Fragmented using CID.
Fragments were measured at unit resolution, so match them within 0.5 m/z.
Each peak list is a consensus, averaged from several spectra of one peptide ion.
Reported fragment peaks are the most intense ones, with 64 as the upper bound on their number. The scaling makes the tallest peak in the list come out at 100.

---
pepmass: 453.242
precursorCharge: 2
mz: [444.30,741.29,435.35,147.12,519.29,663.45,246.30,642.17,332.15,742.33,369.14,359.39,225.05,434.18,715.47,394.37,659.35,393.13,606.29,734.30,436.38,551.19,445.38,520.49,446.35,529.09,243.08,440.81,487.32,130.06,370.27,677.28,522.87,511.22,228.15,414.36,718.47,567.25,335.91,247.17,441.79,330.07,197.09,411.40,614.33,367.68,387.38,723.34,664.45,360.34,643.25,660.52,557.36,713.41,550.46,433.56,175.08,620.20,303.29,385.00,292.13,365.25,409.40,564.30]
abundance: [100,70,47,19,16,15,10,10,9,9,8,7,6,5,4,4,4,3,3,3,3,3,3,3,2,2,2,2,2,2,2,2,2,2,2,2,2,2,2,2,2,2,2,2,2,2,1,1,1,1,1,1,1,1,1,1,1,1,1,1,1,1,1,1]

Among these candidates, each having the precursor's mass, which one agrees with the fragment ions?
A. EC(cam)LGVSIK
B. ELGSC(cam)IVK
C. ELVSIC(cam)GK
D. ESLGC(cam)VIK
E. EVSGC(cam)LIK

Pick B, ELGSC(cam)IVK. Matched b and y ions per candidate: 2 for A, 11 for B, 5 for C, 5 for D and 2 for E.

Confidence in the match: 0.99
Annotated peaks: y1 +K (147.12); y2 +V (246.30); y3 +I (359.39); y4 +C(cam) (519.29); y5 +S (606.29); y6 +G (663.45); y6++ (332.15); b2 +EL (243.08); y1-NH3 (130.06); b2-H2O (225.05); b4-H2O (369.14); b6-H2O (642.17); b7-H2O (741.29); prec-H2O++ (444.30); y3 isotope (360.34); b4-H2O isotope (370.27); y4 isotope (520.49); b6-H2O isotope (643.25); y6 isotope (664.45); b7-H2O isotope (742.33)